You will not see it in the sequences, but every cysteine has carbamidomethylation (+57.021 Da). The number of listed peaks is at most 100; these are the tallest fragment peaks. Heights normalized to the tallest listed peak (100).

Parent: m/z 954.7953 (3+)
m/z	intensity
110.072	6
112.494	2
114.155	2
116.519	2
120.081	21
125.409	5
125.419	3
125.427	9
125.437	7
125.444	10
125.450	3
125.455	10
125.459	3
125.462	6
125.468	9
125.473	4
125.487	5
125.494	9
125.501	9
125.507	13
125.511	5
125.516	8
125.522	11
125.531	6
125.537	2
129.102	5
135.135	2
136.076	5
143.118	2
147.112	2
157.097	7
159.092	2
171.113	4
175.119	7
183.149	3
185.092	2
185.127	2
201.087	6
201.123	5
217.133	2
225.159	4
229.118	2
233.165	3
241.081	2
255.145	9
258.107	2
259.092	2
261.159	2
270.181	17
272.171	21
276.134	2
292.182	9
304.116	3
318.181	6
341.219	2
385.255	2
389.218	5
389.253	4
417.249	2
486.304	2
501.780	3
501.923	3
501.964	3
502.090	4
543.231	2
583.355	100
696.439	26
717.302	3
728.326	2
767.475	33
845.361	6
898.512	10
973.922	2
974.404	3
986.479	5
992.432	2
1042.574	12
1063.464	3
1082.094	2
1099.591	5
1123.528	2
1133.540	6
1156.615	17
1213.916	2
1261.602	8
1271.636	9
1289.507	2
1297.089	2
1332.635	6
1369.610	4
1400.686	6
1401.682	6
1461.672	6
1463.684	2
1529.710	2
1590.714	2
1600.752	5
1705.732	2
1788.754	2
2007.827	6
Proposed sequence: VGLFAEMTHFQAEEDGGSGMALPTLPR isolated at M+1 - good, 90%
PTMs: none; Monoisotopic mass: 2860.3524 Da; Share of listed intensity explained: 64%; Backbone bonds with an ion: 20 of 26; Protein match: Rho guanine nucleotide exchange factor 2 (ARHGEF2, Q92974); Neutral mass: 2861.364 Da (M+1 peak); Residues whose order the peaks leave open: V1-G2, A5-H9, S18-G19
Fragment annotation: 110.072 is imm(H), 120.081 is imm(F), 129.102 is a2, 143.118 is GL-CO internal, 157.097 is b2, 171.113 is GL internal, 175.119 is y1, 185.127 is AL internal, 201.087 is AE internal, 233.165 is LF-CO internal, 241.081 is EE-H2O internal, 255.145 is y2-NH3, 259.092 is EE internal, 261.159 is LF internal, 270.181 is b3, 272.171 is y2, 276.134 is FQ internal, 292.182 is y5^2, 318.181 is GLF internal, 385.255 is y3, 389.218 is GLFA internal, 389.253 is a4, 417.249 is b4, 486.304 is y4, 583.355 is y5, 696.439 is y6, 767.475 is y7, 898.512 is y8, 973.922 is b19-NH3^2, 986.479 is b9, 1042.574 is y10, 1099.591 is y11, 1133.540 is b10, 1156.615 is y12, 1261.602 is b11, 1271.636 is y13, 1332.635 is b12, 1400.686 is y14, 1401.682 is y14 isotope, 1461.672 is b13, 1529.710 is y15, 1590.714 is b14, 1600.752 is y16, 1705.732 is b15

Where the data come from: Taxonomy: Homo sapiens. The study asks how HSP90 inhibition kills Burkitt lymphoma cells, after a compound screen across 17 Burkitt lymphoma cell lines. Global proteome and phosphotyrosine profiling were done in Burkitt lymphoma lines (Daudi, DG75) treated with an HSP90 inhibitor, and in cells expressing constitutively active TEL-SYK. Experimental condition: material: Burkitt lymphoma cells; extract: whole proteome; method: Q Exactive LC-MS/MS. Proteins were subjected to digestion with trypsin. Fragmentation | HCD.